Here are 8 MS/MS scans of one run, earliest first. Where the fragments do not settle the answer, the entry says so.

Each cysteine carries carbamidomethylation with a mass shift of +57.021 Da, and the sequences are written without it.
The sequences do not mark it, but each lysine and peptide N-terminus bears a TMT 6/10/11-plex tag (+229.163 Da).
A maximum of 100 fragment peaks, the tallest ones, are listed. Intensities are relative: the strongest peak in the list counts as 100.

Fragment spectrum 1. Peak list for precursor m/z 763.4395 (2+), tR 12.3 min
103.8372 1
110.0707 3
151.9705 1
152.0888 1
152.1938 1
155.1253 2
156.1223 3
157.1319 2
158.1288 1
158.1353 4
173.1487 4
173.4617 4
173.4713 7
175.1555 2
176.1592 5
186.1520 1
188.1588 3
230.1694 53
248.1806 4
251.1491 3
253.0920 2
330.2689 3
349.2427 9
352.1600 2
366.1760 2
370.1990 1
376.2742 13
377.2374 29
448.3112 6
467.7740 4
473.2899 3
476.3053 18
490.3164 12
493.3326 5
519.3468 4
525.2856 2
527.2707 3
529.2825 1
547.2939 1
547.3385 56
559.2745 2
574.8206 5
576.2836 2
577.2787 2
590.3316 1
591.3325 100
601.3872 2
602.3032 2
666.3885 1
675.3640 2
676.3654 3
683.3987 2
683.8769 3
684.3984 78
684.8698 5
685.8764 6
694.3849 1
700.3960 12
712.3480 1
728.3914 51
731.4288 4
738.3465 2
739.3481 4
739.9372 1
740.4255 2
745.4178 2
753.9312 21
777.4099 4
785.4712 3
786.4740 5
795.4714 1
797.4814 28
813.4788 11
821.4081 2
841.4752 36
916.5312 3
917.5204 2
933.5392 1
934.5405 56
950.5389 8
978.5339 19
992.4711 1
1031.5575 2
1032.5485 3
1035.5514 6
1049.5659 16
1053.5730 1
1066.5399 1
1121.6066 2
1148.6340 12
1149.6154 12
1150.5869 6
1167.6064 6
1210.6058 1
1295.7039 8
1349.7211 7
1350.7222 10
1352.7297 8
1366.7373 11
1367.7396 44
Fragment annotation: {"376.2742": "y1 +K", "490.3164": "y2 +N", "547.3385": "y3 +G", "684.3984": "y4 +H", "797.4814": "y5 +L", "934.5405": "y6 +H", "467.7740": "y6++", "1049.5659": "y7 +D", "525.2856": "y7++", "1148.6340": "y8 +V", "574.8206": "y8++", "377.2374": "b1 +F", "476.3053": "b2 +V", "591.3325": "b3 +D", "728.3914": "b4 +H", "841.4752": "b5 +L", "978.5339": "b6 +H", "1035.5514": "b7 +G", "473.2899": "y2-NH3", "666.3885": "y4-H2O", "917.5204": "y6-NH3", "1031.5575": "y7-H2O", "1032.5485": "y7-NH3", "349.2427": "a1", "448.3112": "a2", "700.3960": "a4", "813.4788": "a5", "950.5389": "a6", "753.9312": "prec-H2O++", "251.1491": "int. HL", "253.0920": "int. DH", "352.1600": "int. VDH", "366.1760": "int. DHL", "110.0707": "imm. H", "230.1694": "cleaved tag"}
Rank 1: FVDHLHGNK selected as M+1, probability 99%
Chemical formula: C64[13C]8H111N17[15N]2O17; Calculated monoisotopic mass: 1523.8614 Da; Matched intensity: 73%

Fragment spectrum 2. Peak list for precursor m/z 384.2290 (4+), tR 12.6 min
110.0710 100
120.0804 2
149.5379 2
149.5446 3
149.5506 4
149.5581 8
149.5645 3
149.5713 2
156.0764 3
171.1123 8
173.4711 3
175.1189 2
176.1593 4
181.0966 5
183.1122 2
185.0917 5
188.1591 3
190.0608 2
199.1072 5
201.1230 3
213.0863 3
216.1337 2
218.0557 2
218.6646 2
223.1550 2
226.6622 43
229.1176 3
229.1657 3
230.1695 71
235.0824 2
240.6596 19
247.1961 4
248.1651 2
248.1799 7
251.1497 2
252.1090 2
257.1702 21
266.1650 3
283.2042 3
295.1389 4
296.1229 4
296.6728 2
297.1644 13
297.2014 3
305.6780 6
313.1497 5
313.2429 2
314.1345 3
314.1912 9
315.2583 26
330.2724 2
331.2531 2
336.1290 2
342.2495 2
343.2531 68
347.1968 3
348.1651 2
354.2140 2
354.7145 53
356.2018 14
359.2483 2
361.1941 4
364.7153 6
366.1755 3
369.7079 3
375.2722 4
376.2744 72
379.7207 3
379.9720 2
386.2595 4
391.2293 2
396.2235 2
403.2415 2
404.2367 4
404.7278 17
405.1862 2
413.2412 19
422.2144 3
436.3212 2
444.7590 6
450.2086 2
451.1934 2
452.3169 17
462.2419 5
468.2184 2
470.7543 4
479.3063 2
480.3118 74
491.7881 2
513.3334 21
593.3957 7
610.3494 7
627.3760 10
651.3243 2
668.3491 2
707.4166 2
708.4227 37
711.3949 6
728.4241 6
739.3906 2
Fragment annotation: {"376.2744": "y1 +K", "513.3334": "y2 +H", "257.1702": "y2++", "627.3760": "y3 +N", "314.1912": "y3++", "728.4241": "y4 +T", "364.7153": "y4++", "413.2412": "y5++ +P", "470.7543": "y6++ +D", "343.2531": "b1 +L", "480.3118": "b2 +H", "240.6596": "b2++", "593.3957": "b3 +L", "297.2014": "b3++", "708.4227": "b4 +D", "354.7145": "b4++", "403.2415": "b5++ +P", "359.2483": "y1-NH3", "610.3494": "y3-NH3", "305.6780": "y3-NH3++", "711.3949": "y4-NH3", "356.2018": "y4-NH3++", "404.2367": "y5-H2O++", "404.7278": "y5-NH3++", "462.2419": "y6-NH3++", "444.7590": "b6-H2O++", "315.2583": "a1", "452.3169": "a2", "379.7207": "prec-NH3++++", "171.1123": "int. PT-CO", "181.0966": "int. PT-H2O", "185.0917": "int. DP-CO", "199.1072": "int. PT", "201.1230": "int. LD-CO", "213.0863": "int. DP", "223.1550": "int. HL-CO", "229.1176": "int. LD", "251.1497": "int. HL", "252.1090": "int. NH", "295.1389": "int. PTN-H2O", "296.1229": "int. DPT-H2O", "313.1497": "int. PTN", "314.1345": "int. DPT", "366.1755": "int. HLD", "450.2086": "int. PTNH", "110.0710": "imm. H", "230.1695": "cleaved tag", "379.9720": "prec-NH3++++ 13C"}
Rank 1: LHLDPTNHK selected as M+1, probability 99%
Chemical formula: C63[13C]8H115N17[15N]2O18; Calculated monoisotopic mass: 1531.8877 Da; Matched intensity: 81%

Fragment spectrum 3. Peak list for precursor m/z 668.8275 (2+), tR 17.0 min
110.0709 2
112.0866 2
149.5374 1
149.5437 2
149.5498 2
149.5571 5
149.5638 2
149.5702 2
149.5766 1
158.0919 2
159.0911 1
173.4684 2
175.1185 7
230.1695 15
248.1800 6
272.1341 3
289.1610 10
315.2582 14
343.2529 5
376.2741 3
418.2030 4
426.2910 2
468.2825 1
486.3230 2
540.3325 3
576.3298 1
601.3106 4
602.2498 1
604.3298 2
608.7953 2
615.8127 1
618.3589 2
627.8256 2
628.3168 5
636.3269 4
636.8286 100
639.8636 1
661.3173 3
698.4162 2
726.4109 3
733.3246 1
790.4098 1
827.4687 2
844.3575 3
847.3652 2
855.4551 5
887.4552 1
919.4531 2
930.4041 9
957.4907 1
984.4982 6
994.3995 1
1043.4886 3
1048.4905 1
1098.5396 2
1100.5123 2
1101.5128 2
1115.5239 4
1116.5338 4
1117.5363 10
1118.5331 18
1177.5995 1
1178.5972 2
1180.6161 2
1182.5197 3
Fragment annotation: {"175.1185": "y1 +R", "289.1610": "y2 +N", "418.2030": "y3 +E", "733.3246": "y5 +WE", "847.3652": "y6 +N", "994.3995": "y7 +M[Oxidation]", "343.2529": "b1 +I", "604.3298": "b3 +M[Oxidation]N", "790.4098": "b4 +W", "919.4531": "b5 +E", "1048.4905": "b6 +E", "158.0919": "y1-NH3", "272.1341": "y2-NH3", "930.4041": "y7-CH4SO", "426.2910": "b2-CH4SO", "540.3325": "b3-CH4SO", "726.4109": "b4-CH4SO", "855.4551": "b5-CH4SO", "984.4982": "b6-CH4SO", "1098.5396": "b7-CH4SO", "315.2582": "a1", "576.3298": "a3", "636.8286": "prec-CH4SO++", "112.0866": "imm. R-NH3", "159.0911": "imm. W", "230.1695": "cleaved tag"}
Rank 1: IM[Oxidation]NWEENR, probability 99%
Chemical formula: C54[13C]4H90N15[15N]O18S; Calculated monoisotopic mass: 1335.6444 Da; Matched intensity: 64%

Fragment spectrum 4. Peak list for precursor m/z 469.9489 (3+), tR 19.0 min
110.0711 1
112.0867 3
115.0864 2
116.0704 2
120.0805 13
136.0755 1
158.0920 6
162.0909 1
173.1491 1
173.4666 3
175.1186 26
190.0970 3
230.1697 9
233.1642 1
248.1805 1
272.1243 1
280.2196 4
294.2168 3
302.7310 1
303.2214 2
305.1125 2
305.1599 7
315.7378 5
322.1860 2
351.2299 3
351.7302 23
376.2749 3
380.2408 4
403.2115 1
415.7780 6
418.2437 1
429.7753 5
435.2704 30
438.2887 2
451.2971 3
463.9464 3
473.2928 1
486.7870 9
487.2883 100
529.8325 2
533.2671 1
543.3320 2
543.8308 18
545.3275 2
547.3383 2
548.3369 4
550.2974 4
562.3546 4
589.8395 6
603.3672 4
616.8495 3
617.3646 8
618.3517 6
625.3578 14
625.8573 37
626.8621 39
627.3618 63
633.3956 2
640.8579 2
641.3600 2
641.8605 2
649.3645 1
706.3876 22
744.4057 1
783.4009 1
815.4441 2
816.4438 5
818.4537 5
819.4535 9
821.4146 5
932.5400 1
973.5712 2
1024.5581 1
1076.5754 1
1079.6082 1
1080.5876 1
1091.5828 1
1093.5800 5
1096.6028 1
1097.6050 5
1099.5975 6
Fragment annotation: {"175.1186": "y1 +R", "322.1860": "y2 +F", "435.2704": "y3 +I", "550.2974": "y4 +D", "649.3645": "y5 +V", "706.3876": "y6 +G", "821.4146": "y7 +N[Deamidated]", "294.2168": "b1++ +K", "351.7302": "b2++ +N[Deamidated]", "380.2408": "b3++ +G", "429.7753": "b4++ +V", "973.5712": "b5 +D", "487.2883": "b5++", "543.8308": "b6++ +I", "617.3646": "b7++ +F", "158.0920": "y1-NH3", "305.1599": "y2-NH3", "418.2437": "y3-NH3", "533.2671": "y4-NH3", "463.9464": "prec-H2O+++", "272.1243": "int. N[Deamidated]GV", "112.0867": "imm. R-NH3", "120.0805": "imm. F", "230.1697": "cleaved tag"}
Rank 1: KN[Deamidated]GVDIFR, probability 99%
Chemical formula: C58[13C]8H108N14[15N]2O17; Calculated monoisotopic mass: 1406.8287 Da; Matched intensity: 50%

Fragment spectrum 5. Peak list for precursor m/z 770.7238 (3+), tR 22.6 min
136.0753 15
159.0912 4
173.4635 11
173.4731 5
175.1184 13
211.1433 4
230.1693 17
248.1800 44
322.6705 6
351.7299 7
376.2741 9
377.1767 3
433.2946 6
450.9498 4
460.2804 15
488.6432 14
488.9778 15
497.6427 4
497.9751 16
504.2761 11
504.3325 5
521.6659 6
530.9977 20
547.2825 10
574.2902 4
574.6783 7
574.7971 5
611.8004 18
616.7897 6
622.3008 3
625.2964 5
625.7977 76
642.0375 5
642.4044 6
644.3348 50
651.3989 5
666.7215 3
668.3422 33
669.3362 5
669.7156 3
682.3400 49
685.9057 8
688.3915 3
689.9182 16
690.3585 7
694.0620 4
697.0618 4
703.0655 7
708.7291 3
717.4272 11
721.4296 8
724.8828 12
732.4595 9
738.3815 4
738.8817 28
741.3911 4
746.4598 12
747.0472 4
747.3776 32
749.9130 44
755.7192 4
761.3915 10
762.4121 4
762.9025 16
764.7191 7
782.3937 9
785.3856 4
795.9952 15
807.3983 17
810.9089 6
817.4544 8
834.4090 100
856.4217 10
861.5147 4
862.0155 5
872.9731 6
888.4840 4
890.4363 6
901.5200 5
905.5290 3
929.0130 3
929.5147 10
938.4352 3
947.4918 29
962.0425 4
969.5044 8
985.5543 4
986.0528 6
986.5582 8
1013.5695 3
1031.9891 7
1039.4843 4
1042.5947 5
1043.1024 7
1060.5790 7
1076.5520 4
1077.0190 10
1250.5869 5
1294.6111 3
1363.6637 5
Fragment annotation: {"175.1184": "y1 +R", "817.4544": "y8", "888.4840": "y9 +A", "762.9025": "y15++", "785.3856": "b5", "856.4217": "b6 +A", "969.5044": "b7 +L", "644.3348": "y6-NH3", "322.6705": "y6-NH3++", "764.7191": "prec-NH3+++", "136.0753": "imm. Y", "230.1693": "cleaved tag"}
Rank 1: EAEPEALYTSTAGVSNATLR selected as M+1, probability 45%; else something unlisted, probability 55%

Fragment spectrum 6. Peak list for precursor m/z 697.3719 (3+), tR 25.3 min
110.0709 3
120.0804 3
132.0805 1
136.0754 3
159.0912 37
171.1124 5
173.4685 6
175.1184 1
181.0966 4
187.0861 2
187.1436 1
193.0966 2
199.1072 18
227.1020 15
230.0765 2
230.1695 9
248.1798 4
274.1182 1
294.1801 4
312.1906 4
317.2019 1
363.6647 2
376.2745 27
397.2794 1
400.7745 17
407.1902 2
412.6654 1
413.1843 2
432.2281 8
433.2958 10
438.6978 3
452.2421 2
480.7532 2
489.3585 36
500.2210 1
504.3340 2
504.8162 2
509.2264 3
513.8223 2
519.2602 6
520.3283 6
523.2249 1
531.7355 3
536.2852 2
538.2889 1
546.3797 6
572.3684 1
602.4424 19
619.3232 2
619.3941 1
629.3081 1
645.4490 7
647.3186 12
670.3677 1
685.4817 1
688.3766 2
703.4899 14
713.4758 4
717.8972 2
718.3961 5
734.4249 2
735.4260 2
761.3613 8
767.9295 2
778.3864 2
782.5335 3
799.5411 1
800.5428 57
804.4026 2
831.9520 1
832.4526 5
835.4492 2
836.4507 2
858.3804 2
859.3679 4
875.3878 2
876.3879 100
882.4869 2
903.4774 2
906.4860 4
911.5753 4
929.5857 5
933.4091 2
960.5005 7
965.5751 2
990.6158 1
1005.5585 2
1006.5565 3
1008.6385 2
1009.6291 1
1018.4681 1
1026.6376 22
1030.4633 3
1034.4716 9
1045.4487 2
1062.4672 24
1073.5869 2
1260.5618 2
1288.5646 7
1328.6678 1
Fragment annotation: {"376.2745": "y1 +K", "489.3585": "y2 +I", "602.4424": "y3 +I", "703.4899": "y4 +T", "800.5428": "y5 +P", "400.7745": "y5++", "929.5857": "y6 +E", "1026.6376": "y7 +P", "513.8223": "y7++", "317.2019": "b1 +S", "432.2281": "b2 +D", "519.2602": "b3 +S", "647.3186": "b4 +Q", "761.3613": "b5 +N", "876.3879": "b6 +D", "1062.4672": "b7 +W", "1288.5646": "b9 +PE", "685.4817": "y4-H2O", "782.5335": "y5-H2O", "911.5753": "y6-H2O", "504.8162": "y7-H2O++", "629.3081": "b4-H2O", "858.3804": "b6-H2O", "859.3679": "b6-NH3", "1045.4487": "b7-NH3", "619.3232": "a4", "1034.4716": "a7", "1260.5618": "a9", "171.1124": "int. PT-CO", "181.0966": "int. PT-H2O", "199.1072": "int. PT", "227.1020": "int. PE", "230.0765": "int. ND", "294.1801": "int. PTI-H2O", "312.1906": "int. PTI", "413.1843": "int. WPE", "538.2889": "int. PEPTI", "159.0912": "imm. W", "230.1695": "cleaved tag"}
Rank 1: SDSQNDWPEPTIIK selected as M+2, probability 99%
Chemical formula: C87[13C]8H148N20[15N]2O30; Calculated monoisotopic mass: 2087.0941 Da; Matched intensity: 76%

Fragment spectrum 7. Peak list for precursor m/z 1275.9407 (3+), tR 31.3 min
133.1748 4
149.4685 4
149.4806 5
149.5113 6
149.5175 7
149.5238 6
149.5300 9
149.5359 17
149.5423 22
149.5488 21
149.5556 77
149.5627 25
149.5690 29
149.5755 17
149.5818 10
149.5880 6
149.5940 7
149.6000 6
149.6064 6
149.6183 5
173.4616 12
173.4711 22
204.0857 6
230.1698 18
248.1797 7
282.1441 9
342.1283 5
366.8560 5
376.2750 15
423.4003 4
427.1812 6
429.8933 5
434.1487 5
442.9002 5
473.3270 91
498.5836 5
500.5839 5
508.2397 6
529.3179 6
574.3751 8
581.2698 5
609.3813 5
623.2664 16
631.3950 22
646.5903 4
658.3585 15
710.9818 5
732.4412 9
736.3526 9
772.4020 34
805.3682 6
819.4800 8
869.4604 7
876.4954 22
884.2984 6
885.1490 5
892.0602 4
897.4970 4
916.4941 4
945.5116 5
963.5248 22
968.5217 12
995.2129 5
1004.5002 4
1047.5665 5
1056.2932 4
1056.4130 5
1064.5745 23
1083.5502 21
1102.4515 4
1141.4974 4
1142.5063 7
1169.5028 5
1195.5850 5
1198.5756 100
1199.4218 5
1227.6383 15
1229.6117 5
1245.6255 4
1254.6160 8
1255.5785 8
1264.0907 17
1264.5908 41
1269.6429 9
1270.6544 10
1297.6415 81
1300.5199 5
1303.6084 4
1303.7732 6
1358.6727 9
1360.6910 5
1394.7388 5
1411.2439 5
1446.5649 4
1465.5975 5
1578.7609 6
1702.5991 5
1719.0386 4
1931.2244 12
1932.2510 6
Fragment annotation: {"376.2750": "y1 +K", "473.3270": "y2 +P", "574.3751": "y3 +T", "631.3950": "y4 +G", "732.4412": "y5 +T", "819.4800": "y6 +S", "876.4954": "y7 +G", "963.5248": "y8 +S", "1064.5745": "y9 +T", "1227.6383": "y10 +Y", "1358.6727": "y11 +M", "1264.0907": "y21++", "529.3179": "b3 +LGE", "658.3585": "b4 +E", "772.4020": "b5 +N", "869.4604": "b6 +P", "968.5217": "b7 +V", "1083.5502": "b8 +D", "1198.5756": "b9 +D", "1297.6415": "b10 +V", "945.5116": "y8-H2O", "1255.5785": "y21-NH3++", "1269.6429": "a10", "282.1441": "int. PPS", "342.1283": "int. PED", "427.1812": "int. PVDD", "434.1487": "int. LCC", "508.2397": "int. PPSPE", "623.2664": "int. PPSPED", "230.1698": "cleaved tag", "1264.5908": "y21++ 13C", "1270.6544": "a10 13C"}
Rank 1: LGEENPVDDVPPSPEDLCCIMYTSGSTGTPK selected as M+2, probability 99%
Chemical formula: C157[13C]8H261N37[15N]2O58S3; Calculated monoisotopic mass: 3822.8044 Da; Matched intensity: 54%

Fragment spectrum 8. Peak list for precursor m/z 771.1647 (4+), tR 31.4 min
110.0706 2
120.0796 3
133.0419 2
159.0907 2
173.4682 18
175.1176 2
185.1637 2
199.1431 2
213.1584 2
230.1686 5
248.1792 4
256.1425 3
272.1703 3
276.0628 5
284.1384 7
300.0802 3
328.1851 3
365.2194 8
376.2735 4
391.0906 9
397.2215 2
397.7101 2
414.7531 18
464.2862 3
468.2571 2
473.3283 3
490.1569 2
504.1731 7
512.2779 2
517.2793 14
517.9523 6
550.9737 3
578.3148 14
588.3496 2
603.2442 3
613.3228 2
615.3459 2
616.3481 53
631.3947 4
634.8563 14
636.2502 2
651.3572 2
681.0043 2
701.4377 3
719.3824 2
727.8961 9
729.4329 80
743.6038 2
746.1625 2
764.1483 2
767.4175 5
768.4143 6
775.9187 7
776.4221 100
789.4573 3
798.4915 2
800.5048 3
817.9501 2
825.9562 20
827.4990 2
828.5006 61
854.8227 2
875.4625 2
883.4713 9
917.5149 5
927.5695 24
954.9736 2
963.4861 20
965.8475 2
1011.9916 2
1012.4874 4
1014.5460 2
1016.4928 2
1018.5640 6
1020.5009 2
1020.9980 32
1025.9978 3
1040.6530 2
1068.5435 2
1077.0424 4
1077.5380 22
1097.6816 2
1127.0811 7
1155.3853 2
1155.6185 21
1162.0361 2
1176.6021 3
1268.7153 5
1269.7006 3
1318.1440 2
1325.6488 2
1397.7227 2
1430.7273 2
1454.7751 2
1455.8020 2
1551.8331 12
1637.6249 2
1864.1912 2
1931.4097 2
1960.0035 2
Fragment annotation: {"175.1176": "y1 +R", "272.1703": "y2 +P", "789.4573": "y4 +CK", "917.5149": "y5 +Q", "1018.5640": "y6 +T", "1155.6185": "y7 +H", "578.3148": "y7++", "1268.7153": "y8 +I", "634.8563": "y8++", "1454.7751": "y9 +W", "727.8961": "y9++", "1551.8331": "y10 +P", "776.4221": "y10++", "517.9523": "y10+++", "825.9562": "y11++ +V", "550.9737": "y11+++", "883.4713": "y12++ +D", "963.4861": "y13++ +C", "1020.9980": "y14++ +D", "681.0043": "y14+++", "1077.5380": "y15++ +L", "1127.0811": "y16++ +V", "1176.6021": "y17++ +V", "517.2793": "b3 +TAD", "616.3481": "b4 +V", "729.4329": "b5 +I", "828.5006": "b6 +V", "927.5695": "b7 +V", "1040.6530": "b8 +L", "1430.7273": "b11 +DCD", "719.3824": "y9-NH3++", "767.4175": "y10-H2O++", "954.9736": "y13-NH3++", "1011.9916": "y14-H2O++", "1012.4874": "y14-NH3++", "1068.5435": "y15-H2O++", "588.3496": "a4", "701.4377": "a5", "800.5048": "a6", "185.1637": "int. VI-CO", "199.1431": "int. VV", "213.1584": "int. VI", "256.1425": "int. PW-CO", "276.0628": "int. DC", "284.1384": "int. PW", "328.1851": "int. DVI", "391.0906": "int. DCD", "397.2215": "int. PWI", "490.1569": "int. DCDV", "504.1731": "int. LDCD", "615.3459": "int. CKP", "110.0706": "imm. H", "133.0419": "imm. C(cam)", "159.0907": "imm. W", "230.1686": "cleaved tag"}
Rank 1: TADVIVVLDCDVPWIHTQCKPR selected as M+1, probability 99%
Chemical formula: C131[13C]8H224N34[15N]2O38S2; Calculated monoisotopic mass: 3079.6353 Da; Matched intensity: 81%

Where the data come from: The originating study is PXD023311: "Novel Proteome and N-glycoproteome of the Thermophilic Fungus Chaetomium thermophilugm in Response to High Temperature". The sample derives from Thermochaetoides thermophila. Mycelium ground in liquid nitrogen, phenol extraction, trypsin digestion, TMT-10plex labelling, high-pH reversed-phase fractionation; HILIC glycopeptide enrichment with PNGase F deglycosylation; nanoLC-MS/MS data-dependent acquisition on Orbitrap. The sample: strain: CGMCC 3.17990; material: mycelium; medium: CCM medium; time: 3 days growth; temperature: 30, 50 and 55 °C mixed in one TMT set; fraction: 10. Digested with trypsin. Instrument used: Q Exactive Plus. Fragmentation used: HCD.